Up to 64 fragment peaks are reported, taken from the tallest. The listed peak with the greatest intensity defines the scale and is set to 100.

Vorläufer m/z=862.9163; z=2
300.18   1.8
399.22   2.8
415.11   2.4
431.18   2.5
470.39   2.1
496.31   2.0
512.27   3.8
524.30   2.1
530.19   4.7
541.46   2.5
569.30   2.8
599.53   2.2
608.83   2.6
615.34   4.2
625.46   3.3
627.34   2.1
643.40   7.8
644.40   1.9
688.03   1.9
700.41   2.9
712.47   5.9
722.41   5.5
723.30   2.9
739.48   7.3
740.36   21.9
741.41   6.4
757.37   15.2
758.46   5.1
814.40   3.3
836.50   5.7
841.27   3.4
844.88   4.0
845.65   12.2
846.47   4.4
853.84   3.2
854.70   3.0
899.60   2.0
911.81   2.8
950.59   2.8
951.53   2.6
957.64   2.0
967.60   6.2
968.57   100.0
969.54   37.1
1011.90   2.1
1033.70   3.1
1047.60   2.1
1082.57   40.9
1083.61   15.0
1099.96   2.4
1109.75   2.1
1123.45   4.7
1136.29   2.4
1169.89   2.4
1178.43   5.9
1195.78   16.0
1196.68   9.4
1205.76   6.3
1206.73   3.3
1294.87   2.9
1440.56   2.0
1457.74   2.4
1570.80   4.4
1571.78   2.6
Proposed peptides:
- GEDEVLNPGNTEAMIK[Label:13C(6)15N(2)] [almost certain]
Mods: a heavy SILAC label on K16; Monoisotopic mass: 1723.8178 Da; Error: +0.1 ppm; Explained intensity: 75%; Bond coverage: 12 of 15; From protein: pyridoxal kinase (thiD, A0A0H3K777); Protein's organism: Staphylococcus aureus; Neutral mass: 1723.818 Da; Order not shown by the fragments: G1-D3, P8-G9
Annotation:
- y3, 399.22
- y4, 470.39
- y5, 599.53
- y6, 700.41
- y7, 814.40
- y9, 968.57
- y10, 1082.57
- y11, 1195.78
- y12, 1294.87
- y13++, 712.47
- b4, 431.18
- b5, 530.19
- b6, 643.40
- b7, 757.37
- b14, 1457.74
- b15, 1570.80
- y9-H2O, 950.59
- b5-H2O, 512.27
- b6-H2O, 625.46
- b7-H2O, 739.48
- b7-NH3, 740.36
- b8-H2O, 836.50
- a6, 615.34
- b6 isotope, 644.40
- b7-NH3 isotope, 741.41
- b7 isotope, 758.46
- y9 isotope, 969.54
- y10 isotope, 1083.61
- y11 isotope, 1196.68
- b15 isotope, 1571.78

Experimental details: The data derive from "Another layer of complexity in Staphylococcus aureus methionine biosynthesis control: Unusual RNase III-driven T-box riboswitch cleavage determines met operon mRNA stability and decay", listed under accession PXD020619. Organism(s): Staphylococcus aureus subsp. aureus str. Newman. Experimental condition: strain: Newman; material: cells; medium: chemically defined medium without methionine; treatment: methionine addition after methionine deprivation; dose: 10 mM methionine. Proteins were cut into peptides with trypsin. MS2 resolution: low (0.5 m/z tolerance).